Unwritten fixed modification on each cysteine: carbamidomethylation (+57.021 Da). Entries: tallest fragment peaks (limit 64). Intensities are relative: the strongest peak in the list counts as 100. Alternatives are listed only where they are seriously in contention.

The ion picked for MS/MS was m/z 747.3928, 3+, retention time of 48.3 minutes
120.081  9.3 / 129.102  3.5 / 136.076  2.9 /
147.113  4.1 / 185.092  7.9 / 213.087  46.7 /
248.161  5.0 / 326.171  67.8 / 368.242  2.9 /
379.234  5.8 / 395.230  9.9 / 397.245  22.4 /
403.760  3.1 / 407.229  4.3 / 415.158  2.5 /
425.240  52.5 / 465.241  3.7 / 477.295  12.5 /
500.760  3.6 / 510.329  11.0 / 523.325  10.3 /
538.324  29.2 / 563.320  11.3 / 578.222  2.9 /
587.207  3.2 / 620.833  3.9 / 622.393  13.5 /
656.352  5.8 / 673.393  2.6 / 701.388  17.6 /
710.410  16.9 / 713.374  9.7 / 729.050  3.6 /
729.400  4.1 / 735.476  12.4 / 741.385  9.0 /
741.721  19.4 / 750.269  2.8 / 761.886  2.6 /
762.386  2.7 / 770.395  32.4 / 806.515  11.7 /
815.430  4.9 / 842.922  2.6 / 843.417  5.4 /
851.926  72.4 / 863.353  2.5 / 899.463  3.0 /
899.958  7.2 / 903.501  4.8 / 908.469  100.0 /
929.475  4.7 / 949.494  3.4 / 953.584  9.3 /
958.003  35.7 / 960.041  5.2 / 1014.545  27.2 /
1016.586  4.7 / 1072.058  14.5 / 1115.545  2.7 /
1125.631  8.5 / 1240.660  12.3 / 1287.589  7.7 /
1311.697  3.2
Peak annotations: y(1) = 147.113, y(2) = 248.161, y(3) = 395.230, y(4) = 523.325, y(5) = 622.393, y(6) = 735.476, y(6)^2+ = 368.242, y(7) = 806.515, y(7)^2+ = 403.760, y(8) = 953.584, y(8)^2+ = 477.295, y(10) = 1125.631, y(10)^2+ = 563.320, y(11) = 1240.660, y(11)^2+ = 620.833, y(12) = 1311.697, y(12)^2+ = 656.352, y(13)^2+ = 713.374, y(14)^2+ = 770.395, y(15)^2+ = 851.926, y(16)^2+ = 908.469, y(17)^2+ = 958.003, y(18)^2+ = 1014.545, y(19)^2+ = 1072.058, b(2) = 213.087, b(3) = 326.171, b(4) = 425.240, b(5) = 538.324, b(6) = 701.388, b(7) = 815.430, b(8) = 929.475, b(10) = 1115.545, b(12) = 1287.589, y(1)-18 = 129.102, y(14)-17^2+ = 761.886, y(15)-18^2+ = 842.922, y(15)-17^2+ = 843.417, y(16)-18^2+ = 899.463, y(16)-17^2+ = 899.958, y(17)-17^2+ = 949.494, b(4)-18 = 407.229, a(2) = 185.092, a(4) = 397.245, a(5) = 510.329, a(6) = 673.393, prec-18^3+ = 741.385, prec-17^3+ = 741.721, internal-NNAD = 415.158, F immonium = 120.081, Y immonium = 136.076, y(14)-17^2+ isotope = 762.386
Call: PDLVLYNNADGDFAIVKFTK (confidence 99%)
Modifications: none
Calculated mass: 2239.1525 Da
Bonds covered: 18 of 19

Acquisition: Sample conditions: run type: standard. The technique used to fragment the peptides was HCD. These are synthetic peptides, not a digest.